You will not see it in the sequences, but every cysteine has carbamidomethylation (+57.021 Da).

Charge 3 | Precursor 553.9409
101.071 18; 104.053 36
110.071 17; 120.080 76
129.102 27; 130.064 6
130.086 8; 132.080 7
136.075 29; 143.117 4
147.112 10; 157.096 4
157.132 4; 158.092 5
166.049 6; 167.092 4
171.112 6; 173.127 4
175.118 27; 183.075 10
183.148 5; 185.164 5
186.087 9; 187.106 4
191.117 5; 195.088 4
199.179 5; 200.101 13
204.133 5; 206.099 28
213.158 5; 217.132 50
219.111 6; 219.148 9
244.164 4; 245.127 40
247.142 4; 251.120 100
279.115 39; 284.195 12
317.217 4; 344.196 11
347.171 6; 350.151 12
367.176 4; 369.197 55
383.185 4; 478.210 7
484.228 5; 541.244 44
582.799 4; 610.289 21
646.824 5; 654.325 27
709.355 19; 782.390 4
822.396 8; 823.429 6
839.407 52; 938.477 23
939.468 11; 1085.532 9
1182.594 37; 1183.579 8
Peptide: MFAQPFVGQLGDGHR [0.99]
Formula: C74H110N22O20S; Theoretical neutral mass: 1658.7987 Da; Mass error: +1.3 ppm; Matched intensity: 77%; Cleavages seen: 12 of 14; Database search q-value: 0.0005; Protein match: rRNA-processing protein (DASC09_053170, A0AAV5QSY8); Observed mass: 1658.801 Da; Order taken from the database: M1-F2, G13-H14
Peak identities:
Imm-Q 101.07
Imm-M 104.05
Imm-H 110.07
Imm-F 120.08
VG-CO internal 129.10
LG-CO internal 143.12
VG internal 157.10
y1-NH3 158.09
GH-CO internal 167.09
LG internal 171.11
y1 175.12
GQ internal 186.09
FA-CO internal 191.12
GH internal 195.09
AQ internal 200.10
PF-CO internal 217.13
FA internal 219.11
FV-CO internal 219.15
PF internal 245.13
FV internal 247.14
a2 251.12
b2 279.12
PFV internal 344.20
FAQ internal 347.17
b3 350.15
y3 369.20
y7-NH3++ 383.19
b4 478.21
y4 484.23
y5 541.24
y11-H2O++ 582.80
y12-H2O++ 646.82
y6 654.33
y7 782.39
y8 839.41
y9 938.48
y10 1085.53
y11 1182.59

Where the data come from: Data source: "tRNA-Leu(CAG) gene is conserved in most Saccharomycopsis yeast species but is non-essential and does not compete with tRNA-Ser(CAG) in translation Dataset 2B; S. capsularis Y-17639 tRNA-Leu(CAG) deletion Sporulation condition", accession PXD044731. The sample was taken from Saccharomycopsis capsularis. Conditions of this sample: strain: NRRL Y-17639; genotype: tRNA-Leu(CAG) deletion; material: cells; treatment: sporulation condition; medium: YM agar; time: 24 days at 25 °C. The proteins were cleaved with trypsin. Instrument = Q Exactive. The peak lists were processed by MaxQuant, which moves fragments of known charge to their 1+ m/z.